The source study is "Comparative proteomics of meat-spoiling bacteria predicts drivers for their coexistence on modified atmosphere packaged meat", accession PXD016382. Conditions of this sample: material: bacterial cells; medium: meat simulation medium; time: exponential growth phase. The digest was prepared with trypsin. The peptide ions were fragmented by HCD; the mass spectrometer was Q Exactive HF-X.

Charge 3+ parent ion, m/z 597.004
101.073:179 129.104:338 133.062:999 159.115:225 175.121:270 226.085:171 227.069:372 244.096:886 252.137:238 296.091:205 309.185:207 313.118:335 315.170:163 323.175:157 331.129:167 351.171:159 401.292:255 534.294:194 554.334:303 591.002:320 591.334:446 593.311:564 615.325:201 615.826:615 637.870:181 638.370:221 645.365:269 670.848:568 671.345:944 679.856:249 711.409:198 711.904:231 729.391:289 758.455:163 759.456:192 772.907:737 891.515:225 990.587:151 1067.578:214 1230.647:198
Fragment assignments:
y1 175.121
y5 593.311
y8 891.515
y9 990.587
y12(2+) 637.870
y13(2+) 711.409
b4-NH3 351.171
b13-H2O(2+) 638.370
a1 101.073
p-H2O(3+) 591.002
p-NH3(3+) 591.334
y13(2+) isotope 711.904
Candidates: {"QPAAFNGIVGLKPTYGR": "high, 90%"}
Modified residues: none
Formula: C82H129N23O22
Share of listed intensity explained: 24%
Another precursor seems to contribute: DQSVQYGNHIEDLIR (3+), giving b2 244.096, b3 331.129, y3 401.292, y5 645.365, y6 758.455